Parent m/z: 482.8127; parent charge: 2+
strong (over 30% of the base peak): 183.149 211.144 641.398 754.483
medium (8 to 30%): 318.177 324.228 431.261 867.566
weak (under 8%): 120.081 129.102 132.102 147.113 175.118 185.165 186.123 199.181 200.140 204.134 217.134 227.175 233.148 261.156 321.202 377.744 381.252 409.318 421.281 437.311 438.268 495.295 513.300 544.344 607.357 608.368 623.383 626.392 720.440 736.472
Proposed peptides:
1. PILPLIGGGK, 99%
Elemental formula: C46H81N11O11
Theoretical neutral mass: 963.6117 Da
Precursor mass error: -0.9 ppm
Explained intensity: 95%
Bonds covered: 9 of 9
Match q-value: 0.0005
Specificity: one end was not made by the enzyme
Residues the ladder does not order: none
Marked peaks:
| m/z | ion |
|---|---|
| 129.102 | y1-H2O |
| 147.113 | y1 |
| 183.149 | a2 |
| 186.123 | y2-H2O |
| 199.181 | int. IL-CO |
| 204.134 | y2 |
| 211.144 | b2 |
| 227.175 | int. IL |
| 261.156 | y3 |
| 318.177 | y4 |
| 321.202 | y7(2+) |
| 324.228 | b3 |
| 377.744 | y8(2+) |
| 381.252 | int. PLIG |
| 421.281 | b4 |
| 431.261 | y5 |
| 437.311 | int. ILPL |
| 438.268 | int. PLIGG |
| 495.295 | int. PLIGGG |
| 544.344 | y6 |
| 641.398 | y7 |
| 754.483 | y8 |
| 867.566 | y9 |

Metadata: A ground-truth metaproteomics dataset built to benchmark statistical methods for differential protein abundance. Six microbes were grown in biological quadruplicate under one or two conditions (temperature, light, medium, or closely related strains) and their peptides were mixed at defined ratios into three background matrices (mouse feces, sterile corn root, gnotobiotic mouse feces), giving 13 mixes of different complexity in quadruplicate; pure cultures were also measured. Peptides were generated by digestion with trypsin. Spectra from Orbitrap Exploris 480, fragmentation method HCD.